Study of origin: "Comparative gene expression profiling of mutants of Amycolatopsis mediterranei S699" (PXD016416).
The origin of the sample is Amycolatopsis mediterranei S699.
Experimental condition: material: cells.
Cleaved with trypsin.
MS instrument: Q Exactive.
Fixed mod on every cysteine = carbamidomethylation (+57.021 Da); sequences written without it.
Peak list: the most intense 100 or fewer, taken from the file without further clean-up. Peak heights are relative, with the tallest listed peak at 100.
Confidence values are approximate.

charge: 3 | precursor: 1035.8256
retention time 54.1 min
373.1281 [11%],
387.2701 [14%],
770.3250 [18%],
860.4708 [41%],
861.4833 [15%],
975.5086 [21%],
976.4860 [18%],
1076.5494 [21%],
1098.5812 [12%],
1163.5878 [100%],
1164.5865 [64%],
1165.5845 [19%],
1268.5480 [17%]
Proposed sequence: GGEEPSNVDGPVEIFGSDGVSTDGSLTDVLR - low
Matched peaks: 373.1281 [b4+], 387.2701 [y3+], 770.3250 [b8+], 860.4708 [y8+], 975.5086 [y9+], 1076.5494 [y10+], 1163.5878 [y11+], 1164.5865 [y11+ isotope], 1165.5845 [y11+ 2nd isotope]